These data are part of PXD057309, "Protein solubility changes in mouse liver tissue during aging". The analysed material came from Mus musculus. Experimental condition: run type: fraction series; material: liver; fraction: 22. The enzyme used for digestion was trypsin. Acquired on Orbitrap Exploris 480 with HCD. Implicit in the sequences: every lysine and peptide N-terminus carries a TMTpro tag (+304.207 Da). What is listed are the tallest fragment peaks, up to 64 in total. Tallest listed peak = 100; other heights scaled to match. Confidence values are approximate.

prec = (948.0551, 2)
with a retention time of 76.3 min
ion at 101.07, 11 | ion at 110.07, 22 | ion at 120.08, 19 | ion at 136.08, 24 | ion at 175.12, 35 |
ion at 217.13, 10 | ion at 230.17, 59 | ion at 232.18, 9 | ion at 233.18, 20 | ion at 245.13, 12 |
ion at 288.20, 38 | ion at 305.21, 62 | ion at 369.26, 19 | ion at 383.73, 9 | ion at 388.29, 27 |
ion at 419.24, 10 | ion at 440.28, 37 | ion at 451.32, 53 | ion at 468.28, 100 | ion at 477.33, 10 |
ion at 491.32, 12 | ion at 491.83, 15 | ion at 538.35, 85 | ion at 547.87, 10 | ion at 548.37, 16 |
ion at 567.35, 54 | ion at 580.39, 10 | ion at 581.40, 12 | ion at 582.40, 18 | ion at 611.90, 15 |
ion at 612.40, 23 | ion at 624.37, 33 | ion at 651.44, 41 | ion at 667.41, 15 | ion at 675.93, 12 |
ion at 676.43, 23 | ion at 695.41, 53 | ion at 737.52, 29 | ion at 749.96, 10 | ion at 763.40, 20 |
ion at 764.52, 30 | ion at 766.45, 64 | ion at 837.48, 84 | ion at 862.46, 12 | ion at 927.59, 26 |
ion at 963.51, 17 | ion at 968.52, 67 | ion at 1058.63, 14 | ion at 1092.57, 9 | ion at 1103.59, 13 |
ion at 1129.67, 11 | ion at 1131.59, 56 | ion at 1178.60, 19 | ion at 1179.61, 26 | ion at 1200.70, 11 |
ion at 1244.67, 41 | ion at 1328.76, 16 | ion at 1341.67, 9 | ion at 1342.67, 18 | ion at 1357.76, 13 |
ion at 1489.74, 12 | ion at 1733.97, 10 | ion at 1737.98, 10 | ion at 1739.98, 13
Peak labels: 451.32 y1, 538.35 y2, 651.44 y3, 764.52 y4, 927.59 y5, 1058.63 y6, 1129.67 y7, 1200.70 y8, 1328.76 y10, 468.28 b1, 567.35 b2, 624.37 b3, 695.41 b4, 766.45 b5, 837.48 b6, 968.52 b7, 1131.59 b8, 1244.67 b9, 1357.76 b10, 440.28 a1, 667.41 a4, 1103.59 a8, 136.08 Y immonium, 305.21 cleaved tag
Rank 1: YVGAAAMYLISK
Assignment confidence: 99%
Molecular formula: C76[13C]14H145N15[15N]4O22S; Theoretical neutral mass: 1894.0883 Da; Precursor mass error: +3.9 ppm; Intensity explained: 59%; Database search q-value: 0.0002; Source protein: Prostaglandin E synthase 2 (Ptges2, Q8BWM0); Protein's organism: Mus musculus